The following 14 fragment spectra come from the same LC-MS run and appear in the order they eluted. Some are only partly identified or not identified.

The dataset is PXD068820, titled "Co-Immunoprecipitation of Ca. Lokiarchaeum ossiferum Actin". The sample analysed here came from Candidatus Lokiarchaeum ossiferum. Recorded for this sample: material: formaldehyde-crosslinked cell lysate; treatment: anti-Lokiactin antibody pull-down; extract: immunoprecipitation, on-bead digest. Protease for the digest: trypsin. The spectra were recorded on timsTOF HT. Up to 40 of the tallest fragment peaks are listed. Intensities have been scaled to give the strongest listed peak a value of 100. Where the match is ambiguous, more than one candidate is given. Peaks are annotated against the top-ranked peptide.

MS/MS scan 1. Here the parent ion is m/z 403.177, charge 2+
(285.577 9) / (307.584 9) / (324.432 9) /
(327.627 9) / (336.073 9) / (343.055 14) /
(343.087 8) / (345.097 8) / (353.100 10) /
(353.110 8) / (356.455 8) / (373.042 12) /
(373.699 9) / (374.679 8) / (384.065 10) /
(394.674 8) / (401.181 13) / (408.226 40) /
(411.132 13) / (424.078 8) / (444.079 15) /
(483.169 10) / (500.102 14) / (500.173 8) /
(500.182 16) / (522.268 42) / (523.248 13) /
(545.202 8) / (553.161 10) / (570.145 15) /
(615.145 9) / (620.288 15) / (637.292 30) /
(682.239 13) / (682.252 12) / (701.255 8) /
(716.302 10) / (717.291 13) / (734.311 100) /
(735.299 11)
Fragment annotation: 408.226: y3 | 522.268: y4 | 545.202: b5 | 716.302: y6-H2O | 717.291: y6-NH3 | 734.311: y6
Possible sequences: {"ADN[-17.0265]NFNK": "40%"}
Neutral mass: 804.339 Da

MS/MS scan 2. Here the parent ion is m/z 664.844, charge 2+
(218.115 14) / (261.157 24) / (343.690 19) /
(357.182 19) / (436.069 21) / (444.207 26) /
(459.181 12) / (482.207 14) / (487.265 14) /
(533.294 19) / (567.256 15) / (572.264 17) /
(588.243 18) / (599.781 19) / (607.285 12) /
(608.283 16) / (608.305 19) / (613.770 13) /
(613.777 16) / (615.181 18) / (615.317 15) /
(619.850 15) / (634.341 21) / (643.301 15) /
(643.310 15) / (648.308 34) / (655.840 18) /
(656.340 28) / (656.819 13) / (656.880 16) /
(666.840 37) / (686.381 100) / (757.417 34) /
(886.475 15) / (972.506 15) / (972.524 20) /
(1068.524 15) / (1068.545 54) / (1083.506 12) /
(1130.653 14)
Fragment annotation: 261.157: y2 | 343.690: y6^2+ | 444.207: b4 | 459.181: NESQ internal | 572.264: b5 | 599.781: y11-NH3^2+ | 608.305: y11^2+ | 643.301: b6 | 655.840: precursor-H2O^2+ | 656.340: precursor-H2O^2+ 13C | 686.381: y6 | 757.417: y7 | 972.506: y9 | 1068.524: b10
Possible sequences: {"LNESQAPK[+14.0157]ADNK": "50%", "LNESQAPKAD[+14.0157]NK": "35%"}
These differ only in where the modification sits.
From protein: Immunoglobulin G-binding protein A (spa, P38507) | Neutral mass: 1327.673 Da

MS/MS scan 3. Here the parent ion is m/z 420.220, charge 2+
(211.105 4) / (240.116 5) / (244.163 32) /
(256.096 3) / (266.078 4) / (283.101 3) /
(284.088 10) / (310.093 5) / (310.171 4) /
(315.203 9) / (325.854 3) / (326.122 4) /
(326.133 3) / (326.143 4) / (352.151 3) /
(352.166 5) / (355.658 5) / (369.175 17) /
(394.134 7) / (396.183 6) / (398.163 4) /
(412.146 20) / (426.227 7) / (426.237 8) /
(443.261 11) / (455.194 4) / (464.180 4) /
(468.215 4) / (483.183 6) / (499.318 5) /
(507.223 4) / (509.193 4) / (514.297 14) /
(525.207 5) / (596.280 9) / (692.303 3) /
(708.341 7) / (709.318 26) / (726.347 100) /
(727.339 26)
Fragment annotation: 211.105: b2 | 244.163: y2 | 284.088: N[-17.0265]DA internal | 315.203: y3 | 326.133: b3 | 412.146: N[-17.0265]DAQ internal | 426.237: y4-NH3 | 443.261: y4 | 507.223: b5-H2O | 514.297: y5 | 708.341: y7-H2O | 709.318: y7-NH3 | 726.347: y7
Possible sequences: {"LN[-17.0265]DAQAPK": "75%"}
Neutral mass: 838.425 Da

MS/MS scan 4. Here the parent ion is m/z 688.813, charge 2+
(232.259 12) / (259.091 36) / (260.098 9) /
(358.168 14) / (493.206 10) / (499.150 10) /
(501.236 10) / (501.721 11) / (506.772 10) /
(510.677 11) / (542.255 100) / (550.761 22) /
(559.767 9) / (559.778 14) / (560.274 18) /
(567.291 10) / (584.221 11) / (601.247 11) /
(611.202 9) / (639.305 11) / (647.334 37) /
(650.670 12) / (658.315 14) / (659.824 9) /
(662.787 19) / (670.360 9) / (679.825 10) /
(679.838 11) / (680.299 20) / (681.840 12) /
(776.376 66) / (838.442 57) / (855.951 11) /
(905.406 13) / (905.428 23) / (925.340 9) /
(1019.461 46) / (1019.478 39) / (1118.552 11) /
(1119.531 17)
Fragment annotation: 501.236: y8-H2O^2+ | 501.721: y8-NH3^2+ | 584.221: b5-NH3 | 601.247: b5 | 647.334: y5 | 680.299: precursor-NH3^2+ | 776.376: y6 | 1019.461: y8
Possible sequences: {"EIDQDQ[+0.9840]NEKEK": "65%"}
Neutral mass: 1375.611 Da

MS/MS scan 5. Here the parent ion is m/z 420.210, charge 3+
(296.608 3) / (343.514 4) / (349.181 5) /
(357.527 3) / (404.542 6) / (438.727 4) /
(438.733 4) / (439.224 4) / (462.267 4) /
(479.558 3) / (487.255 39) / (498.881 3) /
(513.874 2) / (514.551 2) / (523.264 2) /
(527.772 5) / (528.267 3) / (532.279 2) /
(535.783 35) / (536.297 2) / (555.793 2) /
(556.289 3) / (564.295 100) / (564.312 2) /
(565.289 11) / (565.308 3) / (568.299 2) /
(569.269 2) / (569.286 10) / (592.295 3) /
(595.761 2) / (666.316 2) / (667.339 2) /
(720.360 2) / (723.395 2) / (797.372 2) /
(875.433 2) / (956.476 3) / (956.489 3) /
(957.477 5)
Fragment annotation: 349.181: y3 | 357.527: y9^3+ | 438.727: y7^2+ | 462.267: y4 | 487.255: y8^2+ | 535.783: y9^2+ | 564.295: y10^2+ | 720.360: y6 | 797.372: b7 | 956.476: y8-NH3
Possible sequences: {"MGPPREELSSR": "99%"}
Mods: none | Neutral mass: 1257.608 Da | Termini: one end was not made by the enzyme | Order not shown by the fragments: S9-R11

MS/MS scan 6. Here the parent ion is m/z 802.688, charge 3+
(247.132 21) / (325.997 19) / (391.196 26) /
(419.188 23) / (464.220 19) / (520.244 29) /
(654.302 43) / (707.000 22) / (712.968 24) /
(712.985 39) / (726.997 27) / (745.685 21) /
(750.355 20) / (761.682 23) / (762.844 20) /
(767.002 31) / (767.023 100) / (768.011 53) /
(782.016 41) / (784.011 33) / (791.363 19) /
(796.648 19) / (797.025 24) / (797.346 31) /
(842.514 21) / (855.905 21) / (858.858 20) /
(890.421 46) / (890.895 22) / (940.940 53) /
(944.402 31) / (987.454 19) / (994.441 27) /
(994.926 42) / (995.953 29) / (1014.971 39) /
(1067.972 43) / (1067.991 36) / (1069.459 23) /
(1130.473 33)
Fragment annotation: 391.196: a4 | 419.188: b4 | 464.220: y7^2+ | 520.244: b5 | 797.025: precursor-NH3^3+ | 994.441: y16^2+ | 1067.972: y17^2+ | 1130.473: b19^2+
Possible sequences: {"GDVFTC[+57.0215]SVM[+31.9898]HEALHNHYTQK": "35%"}
Neutral mass: 2405.042 Da

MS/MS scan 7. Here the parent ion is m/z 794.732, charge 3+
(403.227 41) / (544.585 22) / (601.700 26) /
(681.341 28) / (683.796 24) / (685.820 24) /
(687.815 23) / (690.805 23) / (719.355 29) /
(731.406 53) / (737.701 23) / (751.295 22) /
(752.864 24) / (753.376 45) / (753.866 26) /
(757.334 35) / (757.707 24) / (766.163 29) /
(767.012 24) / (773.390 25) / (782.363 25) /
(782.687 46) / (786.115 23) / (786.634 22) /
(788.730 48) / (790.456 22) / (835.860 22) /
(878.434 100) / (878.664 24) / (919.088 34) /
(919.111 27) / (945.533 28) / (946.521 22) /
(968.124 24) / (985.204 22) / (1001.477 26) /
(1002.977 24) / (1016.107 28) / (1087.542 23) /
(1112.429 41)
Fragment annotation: 403.227: y4 | 683.796: b12^2+ | 731.406: y8 | 752.864: y15^2+ | 773.390: precursor-CH4SO^3+ | 878.434: b8 | 945.533: y10
Possible sequences: {"IHKGETPDPM[+15.9949]DEATLAVSAAQGK": "35%", "IHKGETPDP[+15.9949]MDEATLAVSAAQGK": "5%"}
These differ only in where the modification sits.
Neutral mass: 2381.174 Da

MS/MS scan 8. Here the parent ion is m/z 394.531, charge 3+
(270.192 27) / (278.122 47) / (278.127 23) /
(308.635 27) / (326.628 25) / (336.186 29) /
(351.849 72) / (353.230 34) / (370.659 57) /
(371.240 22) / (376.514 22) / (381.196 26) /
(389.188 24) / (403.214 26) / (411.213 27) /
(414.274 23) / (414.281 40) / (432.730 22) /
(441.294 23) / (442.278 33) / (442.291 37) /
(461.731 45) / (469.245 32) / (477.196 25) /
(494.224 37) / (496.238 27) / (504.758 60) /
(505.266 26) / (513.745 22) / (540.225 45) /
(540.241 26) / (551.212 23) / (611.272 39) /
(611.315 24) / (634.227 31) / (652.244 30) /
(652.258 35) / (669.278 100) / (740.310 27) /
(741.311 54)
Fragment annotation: 270.192: b2 | 353.230: b3-H2O | 371.240: b3 | 403.214: y4 | 414.281: a4 | 442.278: b4 | 669.278: y6 | 740.310: y7
Possible sequences: {"RLTAADIIAAE and a calcium ion in place of two protons (+37.947 Da), position not fixed by the fragments": "90%"}
From protein: Transcription factor CBF/NF-Y/archaeal histone domain-containing protein (NEF87_002845, A0ABY6HSR9) | Neutral mass: 1180.571 Da

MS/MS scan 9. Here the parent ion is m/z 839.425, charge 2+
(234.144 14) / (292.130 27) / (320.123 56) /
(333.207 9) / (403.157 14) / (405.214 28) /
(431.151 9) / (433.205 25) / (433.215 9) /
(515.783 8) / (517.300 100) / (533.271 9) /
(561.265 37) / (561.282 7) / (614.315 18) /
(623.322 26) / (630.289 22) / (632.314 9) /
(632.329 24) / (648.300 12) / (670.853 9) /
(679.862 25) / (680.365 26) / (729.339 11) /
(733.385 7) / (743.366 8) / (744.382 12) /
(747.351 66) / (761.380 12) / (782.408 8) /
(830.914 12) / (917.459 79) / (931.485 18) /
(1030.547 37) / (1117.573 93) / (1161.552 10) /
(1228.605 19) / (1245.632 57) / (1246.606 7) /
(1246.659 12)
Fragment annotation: 234.144: y2 | 333.207: y3 | 517.300: y5 | 614.315: y6-H2O | 630.289: b6-NH3 | 632.329: y6 | 680.365: y12^2+ | 729.339: y7-H2O | 743.366: b7-NH3 | 747.351: y7 | 782.408: y14^2+ | 830.914: precursor-NH3^2+ | 931.485: b8 | 1161.552: b10 | 1228.605: y11-H2O | 1246.606: y11
Possible sequences: {"NGFIQSLK[+43.0058]DDPSVSK": "85%"}
Mods: carbamylation on K8 | From protein: Immunoglobulin G-binding protein A (spa, P38507) | Neutral mass: 1676.835 Da | Order not shown by the fragments: G2-F3, Q5-K8, P11-S12, S14-K15

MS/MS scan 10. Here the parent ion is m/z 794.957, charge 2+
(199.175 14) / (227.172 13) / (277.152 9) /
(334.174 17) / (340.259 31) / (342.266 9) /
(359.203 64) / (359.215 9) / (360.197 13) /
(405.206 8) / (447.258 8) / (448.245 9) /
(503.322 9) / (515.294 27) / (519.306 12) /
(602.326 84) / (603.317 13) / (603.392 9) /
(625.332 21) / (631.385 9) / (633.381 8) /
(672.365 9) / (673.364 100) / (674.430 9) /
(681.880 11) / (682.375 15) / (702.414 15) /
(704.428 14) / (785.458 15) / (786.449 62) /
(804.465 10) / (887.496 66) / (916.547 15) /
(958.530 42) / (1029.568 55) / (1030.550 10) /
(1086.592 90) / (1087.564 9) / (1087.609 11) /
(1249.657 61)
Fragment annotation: nothing assigned
Possible sequences: no reliable match
Neutral mass: 1587.899 Da

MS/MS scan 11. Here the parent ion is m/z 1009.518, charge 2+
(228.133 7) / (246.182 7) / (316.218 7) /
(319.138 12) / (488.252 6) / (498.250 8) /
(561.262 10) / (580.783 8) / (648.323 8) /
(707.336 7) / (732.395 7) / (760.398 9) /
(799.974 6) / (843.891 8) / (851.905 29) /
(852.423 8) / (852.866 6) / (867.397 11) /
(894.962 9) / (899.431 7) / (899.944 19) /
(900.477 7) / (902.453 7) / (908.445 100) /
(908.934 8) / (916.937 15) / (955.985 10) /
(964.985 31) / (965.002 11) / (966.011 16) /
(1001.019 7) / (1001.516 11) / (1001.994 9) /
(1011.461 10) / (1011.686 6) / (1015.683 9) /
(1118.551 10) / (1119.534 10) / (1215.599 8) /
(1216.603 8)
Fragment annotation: 228.133: NL internal | 319.138: b3 | 707.336: b13-NH3^2+ | 760.398: b7 | 851.905: b16^2+ | 899.431: b17-H2O^2+ | 900.477: y9 | 908.445: b17^2+ | 955.985: b18-H2O^2+ | 964.985: b18^2+ | 1118.551: b10 | 1215.599: b11 | 1216.603: b11 13C
Possible sequences: {"NGFIQSLKDDPSQSANLLA": "90%"}
Mods: none | From protein: Immunoglobulin G-binding protein A (spa, P38507) | Neutral mass: 2017.021 Da | Termini: one end was not made by the enzyme | Order not shown by the fragments: N1-F3, I4-L7, K8-D10, S12-N16

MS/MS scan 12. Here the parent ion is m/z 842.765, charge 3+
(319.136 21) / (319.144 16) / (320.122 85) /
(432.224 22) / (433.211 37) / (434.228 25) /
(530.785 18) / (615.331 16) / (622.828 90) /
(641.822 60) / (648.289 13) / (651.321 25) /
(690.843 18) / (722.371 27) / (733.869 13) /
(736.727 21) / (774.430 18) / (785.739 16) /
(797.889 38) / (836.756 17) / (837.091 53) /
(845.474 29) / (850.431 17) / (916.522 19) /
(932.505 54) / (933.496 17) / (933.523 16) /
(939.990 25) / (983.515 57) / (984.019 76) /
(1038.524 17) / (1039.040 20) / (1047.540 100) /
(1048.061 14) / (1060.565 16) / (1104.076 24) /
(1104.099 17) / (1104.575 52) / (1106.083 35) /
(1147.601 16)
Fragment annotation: nothing assigned
Possible sequences: unassigned
Neutral mass: 2525.273 Da

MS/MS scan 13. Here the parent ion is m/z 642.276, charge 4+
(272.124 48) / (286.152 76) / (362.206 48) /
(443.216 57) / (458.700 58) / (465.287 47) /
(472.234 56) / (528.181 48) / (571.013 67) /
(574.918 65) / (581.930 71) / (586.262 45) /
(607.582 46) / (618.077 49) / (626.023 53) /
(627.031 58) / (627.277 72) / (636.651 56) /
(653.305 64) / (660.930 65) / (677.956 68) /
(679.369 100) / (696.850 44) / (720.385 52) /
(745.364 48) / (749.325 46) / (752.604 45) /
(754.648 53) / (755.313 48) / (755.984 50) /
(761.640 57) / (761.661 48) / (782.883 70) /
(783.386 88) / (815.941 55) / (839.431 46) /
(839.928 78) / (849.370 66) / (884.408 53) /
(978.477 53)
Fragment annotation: 286.152: b2 | 443.216: y10^3+ | 472.234: b3 | 607.582: y14^3+ | 626.023: precursor-CH4SO^4+ | 660.930: y15^3+ | 745.364: b5 | 978.477: y8
Possible sequences: {"VWWLC[+57.0215]M[+15.9949]EC[+57.0215]GYWHYAEHPPK via the M+1 peak": "20%", "VWWLC[+57.0215]MEC[+57.0215]GYW[+15.9949]HYAEHPPK via the M+1 peak": "5%"}
These differ only in where the modification sits.
Neutral mass: 2565.075 Da (M+1 peak)

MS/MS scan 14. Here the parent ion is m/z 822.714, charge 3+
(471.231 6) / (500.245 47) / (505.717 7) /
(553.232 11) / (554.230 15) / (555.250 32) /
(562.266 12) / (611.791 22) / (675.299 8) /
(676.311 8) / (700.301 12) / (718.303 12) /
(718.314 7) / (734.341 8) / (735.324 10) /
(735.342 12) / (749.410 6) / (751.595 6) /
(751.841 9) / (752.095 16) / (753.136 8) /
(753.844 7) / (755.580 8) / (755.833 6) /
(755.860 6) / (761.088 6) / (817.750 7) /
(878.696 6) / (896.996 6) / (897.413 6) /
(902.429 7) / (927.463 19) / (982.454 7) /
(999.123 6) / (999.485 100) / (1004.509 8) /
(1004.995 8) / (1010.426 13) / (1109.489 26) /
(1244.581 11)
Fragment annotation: 500.245: y8^2+ | 553.232: b5-H2O | 675.299: y5 | 700.301: b6-H2O | 718.314: b6 | 902.429: y7 | 982.454: y8-NH3 | 999.485: y8 | 1010.426: b8 | 1109.489: b9 | 1244.581: y10
Possible sequences: {"EQQNAFYEVLNMPNLNEEQR": "40%"}
Neutral mass: 2465.120 Da